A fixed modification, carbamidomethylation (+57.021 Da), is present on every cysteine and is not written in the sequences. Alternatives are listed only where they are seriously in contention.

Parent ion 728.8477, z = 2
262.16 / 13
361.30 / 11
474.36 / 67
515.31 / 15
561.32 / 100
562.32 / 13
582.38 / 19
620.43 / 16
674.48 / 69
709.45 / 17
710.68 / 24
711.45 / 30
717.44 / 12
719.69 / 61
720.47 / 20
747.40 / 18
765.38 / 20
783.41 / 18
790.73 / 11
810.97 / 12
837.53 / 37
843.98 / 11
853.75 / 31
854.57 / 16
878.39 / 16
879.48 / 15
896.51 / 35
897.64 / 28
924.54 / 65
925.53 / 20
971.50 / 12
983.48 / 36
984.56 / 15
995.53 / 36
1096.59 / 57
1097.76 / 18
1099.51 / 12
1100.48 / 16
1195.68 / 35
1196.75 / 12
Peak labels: 262.16: b2, 361.30: b3, 474.36: y4, 515.31: b5-H2O, 561.32: y5, 562.32: y5 isotope, 620.43: b6, 674.48: y6, 719.69: p-H2O^2, 765.38: b7-H2O, 783.41: b7, 837.53: y7, 878.39: b8-H2O, 896.51: b8, 924.54: y8, 925.53: y8 isotope, 983.48: b9, 984.56: b9 isotope, 995.53: y9, 1096.59: y10, 1097.76: y10 isotope, 1195.68: y11, 1196.75: y11 isotope
Plausible peptides:
1. NM[+15.9949]VTASYISPAMR: 0.99
Modified residues: oxidation on M2
Monoisotopic mass: 1455.6850 Da
Mass error: -2.9 ppm
Matched intensity: 72%
Bond coverage: 8 of 12
Order not shown by the fragments: N1-M2, P10-R13

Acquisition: Organism of origin: Magallana gigas. Gill mitochondria isolated; total proteins separated by 1D PAGE and in-gel trypsin digested (LTQ Orbitrap Classic), or phosphoproteins enriched with Pro-Q Diamond, short 1D PAGE cleanup, in-gel digestion, StageTips; C18 nanoLC, data-dependent CID MS/MS on LTQ Orbitrap Velos. Sample conditions: material: gill mitochondria; extract: phosphoprotein-enriched mitochondrial proteins. Digestion enzyme: trypsin. MS2 resolution: low (0.5 m/z tolerance).